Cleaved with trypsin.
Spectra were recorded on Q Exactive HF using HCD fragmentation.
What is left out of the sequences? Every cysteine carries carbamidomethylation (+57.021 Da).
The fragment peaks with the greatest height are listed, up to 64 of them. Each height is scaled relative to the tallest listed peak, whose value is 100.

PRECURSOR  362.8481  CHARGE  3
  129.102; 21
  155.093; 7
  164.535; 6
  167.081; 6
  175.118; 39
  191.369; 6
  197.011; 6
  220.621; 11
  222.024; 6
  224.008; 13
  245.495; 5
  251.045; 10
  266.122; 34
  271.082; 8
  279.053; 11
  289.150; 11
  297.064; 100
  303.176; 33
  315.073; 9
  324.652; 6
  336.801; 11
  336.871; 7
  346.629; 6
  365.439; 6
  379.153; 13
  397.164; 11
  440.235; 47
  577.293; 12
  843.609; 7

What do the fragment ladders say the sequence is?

Precursor m/z 362.8481 at 3+ works out to 1085.522 Da neutral mass.

Starting from water plus a proton (19.018), the y series reads from the C-terminus:
y1 175.118: +156.100 = R
y2 303.176: +128.058 = Q
y3 440.235: +137.059 = H
y4 577.293: +137.058 = H
Interval from the last y ion to the full peptide (MH+): 509.24 = a gap (residues unknown)

The b series is read from the N-terminus and starts from a proton (1.007):
b2 266.122: +265.115 = a gap that could be H + Q
b3 397.164: +131.042 = M

Across the two ladders, b 397.164 to the complement of y 577.293: 113.08 = L/I

Together the steps give <265.115>MLHHQR, with each open stretch written as its mass. Read L as L or I.

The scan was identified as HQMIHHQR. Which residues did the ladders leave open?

The gap of 265.115 is HQ, calculated 265.117.
Calculated mass 1085.530 Da; observed 1085.522 Da.

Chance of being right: 99%
Annotation: y1 175.12, y2 303.18, y3 440.24, y3^2+ 220.62, y4 577.29, y4^2+ 289.15, b2 266.12, b3 397.16, b3-H2O 379.15